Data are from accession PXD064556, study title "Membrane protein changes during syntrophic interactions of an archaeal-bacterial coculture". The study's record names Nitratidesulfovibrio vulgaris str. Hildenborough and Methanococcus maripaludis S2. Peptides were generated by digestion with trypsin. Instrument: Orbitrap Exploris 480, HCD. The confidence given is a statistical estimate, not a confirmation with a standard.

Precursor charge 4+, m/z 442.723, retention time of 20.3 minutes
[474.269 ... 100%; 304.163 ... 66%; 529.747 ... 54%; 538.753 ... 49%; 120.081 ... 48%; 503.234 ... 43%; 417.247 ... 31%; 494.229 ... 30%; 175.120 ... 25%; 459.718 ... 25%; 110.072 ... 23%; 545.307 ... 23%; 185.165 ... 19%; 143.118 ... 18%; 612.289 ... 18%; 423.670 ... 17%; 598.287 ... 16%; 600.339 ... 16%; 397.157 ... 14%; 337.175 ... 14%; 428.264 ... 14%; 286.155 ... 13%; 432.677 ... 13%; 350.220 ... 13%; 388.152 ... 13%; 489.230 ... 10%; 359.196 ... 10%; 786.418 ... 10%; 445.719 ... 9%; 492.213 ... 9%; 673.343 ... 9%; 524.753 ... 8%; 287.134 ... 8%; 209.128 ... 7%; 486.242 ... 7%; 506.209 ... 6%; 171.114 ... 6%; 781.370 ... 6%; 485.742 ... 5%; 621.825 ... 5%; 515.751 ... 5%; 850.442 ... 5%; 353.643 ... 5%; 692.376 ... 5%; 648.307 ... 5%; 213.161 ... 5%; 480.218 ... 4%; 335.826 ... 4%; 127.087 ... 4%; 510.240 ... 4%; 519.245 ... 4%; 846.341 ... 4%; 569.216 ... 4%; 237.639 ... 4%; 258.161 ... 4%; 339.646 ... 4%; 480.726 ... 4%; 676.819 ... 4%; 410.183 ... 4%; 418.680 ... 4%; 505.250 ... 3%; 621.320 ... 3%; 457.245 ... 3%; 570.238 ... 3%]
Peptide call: VIHMNEGHSAFAGLER
Match confidence: 99%
Mods: none
Share of listed intensity explained: 71%
Backbone bonds with an ion: 11 of 15
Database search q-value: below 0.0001
From protein: glycogen phosphorylase (DVU_2349, Q729K1)
Residues: 271-286
Species: Nitratidesulfovibrio vulgaris
Neutral mass: 1766.863 Da
Order taken from the database: V1-I2, M4-G7
Fragment assignments:
110.072: imm(H)
120.081: imm(F)
143.118: int GL-CO
171.114: int GL
175.120: y1
185.165: a2
209.128: y3++
213.161: b2
237.639: y4++
286.155: y2-H2O
287.134: y2-NH3
304.163: y2
335.826: b9+++
350.220: b3
417.247: y3
457.245: y4-NH3
459.718: b8++
474.269: y4
485.742: y9-NH3++
494.229: b9-H2O++
503.234: b9++
519.245: y14+++
529.747: b10-H2O++
538.753: b10++
545.307: y5
612.289: b11++
692.376: y6
781.370: b7
850.442: y8